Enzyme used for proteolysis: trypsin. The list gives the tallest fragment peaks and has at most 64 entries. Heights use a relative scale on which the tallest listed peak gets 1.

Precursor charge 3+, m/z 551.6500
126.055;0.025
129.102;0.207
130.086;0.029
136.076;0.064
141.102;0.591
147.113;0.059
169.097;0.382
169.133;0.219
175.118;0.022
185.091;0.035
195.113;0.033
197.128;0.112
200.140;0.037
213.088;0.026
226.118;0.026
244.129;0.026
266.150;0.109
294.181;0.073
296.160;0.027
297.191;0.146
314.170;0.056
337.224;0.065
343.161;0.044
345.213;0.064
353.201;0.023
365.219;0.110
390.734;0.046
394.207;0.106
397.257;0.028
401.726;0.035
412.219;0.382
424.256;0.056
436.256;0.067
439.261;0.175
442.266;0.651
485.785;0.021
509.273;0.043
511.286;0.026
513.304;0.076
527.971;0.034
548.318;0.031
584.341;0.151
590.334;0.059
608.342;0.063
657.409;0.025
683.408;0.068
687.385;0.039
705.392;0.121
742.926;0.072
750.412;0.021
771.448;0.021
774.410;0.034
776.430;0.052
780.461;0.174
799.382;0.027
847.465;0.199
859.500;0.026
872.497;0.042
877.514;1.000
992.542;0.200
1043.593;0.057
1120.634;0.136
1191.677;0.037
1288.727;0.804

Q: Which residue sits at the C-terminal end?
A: K, that is, lysine.

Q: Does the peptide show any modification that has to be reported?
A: The answer is no.

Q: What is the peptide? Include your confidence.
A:
* APPVPAKDPPVAAPPTK (confidence 99%)

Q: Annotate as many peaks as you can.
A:
147.113 y1
345.213 y3
442.266 y4
513.304 y5
584.341 y6
683.408 y7
780.461 y8
390.734 y8^2
877.514 y9
439.261 y9^2
992.542 y10
1120.634 y11
1191.677 y12
1288.727 y13
742.926 y15^2
527.971 y16^3
169.097 b2
266.150 b3
365.219 b4
776.430 b8
129.102 y1-H2O
130.086 y1-NH3
424.256 y4-H2O
859.500 y9-H2O
141.102 a2
337.224 a4
169.133 int(PV-CO)
185.091 int(DP-CO)
195.113 int(PP)
197.128 int(PV)
200.140 int(AK)
213.088 int(DP)
244.129 int(KD)
294.181 int(PPV)
296.160 int(PPT)
297.191 int(PAK)
412.219 int(PAKD)
436.256 int(PPVAA)
509.273 int(PAKDP)
608.342 int(PVPAKD)
Probable co-eluting peptide: ETTNFLHIK [z=2] - y3 397.257, y5 657.409, y6 771.448, y7 872.497